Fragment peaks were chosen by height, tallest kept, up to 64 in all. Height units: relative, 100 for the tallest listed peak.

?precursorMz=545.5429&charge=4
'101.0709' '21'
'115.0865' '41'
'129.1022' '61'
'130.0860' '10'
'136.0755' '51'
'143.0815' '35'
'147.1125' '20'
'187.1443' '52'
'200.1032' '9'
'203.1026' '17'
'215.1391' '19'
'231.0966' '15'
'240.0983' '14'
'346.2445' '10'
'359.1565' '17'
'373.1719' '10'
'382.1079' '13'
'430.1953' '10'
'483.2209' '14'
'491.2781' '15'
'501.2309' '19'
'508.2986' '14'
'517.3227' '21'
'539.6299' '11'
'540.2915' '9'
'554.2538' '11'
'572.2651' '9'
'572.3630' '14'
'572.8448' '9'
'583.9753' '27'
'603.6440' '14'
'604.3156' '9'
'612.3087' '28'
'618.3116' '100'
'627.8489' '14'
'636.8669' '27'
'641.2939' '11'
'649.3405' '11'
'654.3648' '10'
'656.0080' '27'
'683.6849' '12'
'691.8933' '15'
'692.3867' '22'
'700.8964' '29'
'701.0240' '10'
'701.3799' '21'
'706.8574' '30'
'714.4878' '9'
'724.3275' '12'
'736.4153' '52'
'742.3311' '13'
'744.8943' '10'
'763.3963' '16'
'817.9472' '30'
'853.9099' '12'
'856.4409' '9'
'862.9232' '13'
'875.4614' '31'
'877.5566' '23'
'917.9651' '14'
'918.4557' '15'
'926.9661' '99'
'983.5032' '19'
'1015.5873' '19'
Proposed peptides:
1) KLEPWIDNMRKHINQEK [90%]
Chemical formula: C96H155N29O27S
Calculated monoisotopic mass: 2178.1368 Da
Intensity explained: 16%
Bonds covered: 6 of 16
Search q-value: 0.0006
Annotated peaks: Imm-Q at 101.07, y1-H2O at 129.10, y1-NH3 at 130.09, y1 at 147.11, y4-NH3 at 501.23, y14+++ at 603.64, y10++ at 649.34, b5 at 654.36, y11++ at 706.86, y12++ at 763.40, y13++ at 856.44
Likely also present: AATEQASTICDYAQEKGEVIRDKAK (5+, m/z 545.88): b2 at 143.08, y3 at 346.24, b4 at 373.17, b6 at 572.27, y9 at 1015.59

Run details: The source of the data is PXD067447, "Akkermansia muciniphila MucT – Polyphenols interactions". Sample organism: Akkermansia muciniphila ATCC BAA-835. The proteins had been digested by trypsin. Instrument: Orbitrap Exploris 480; fragmentation: HCD.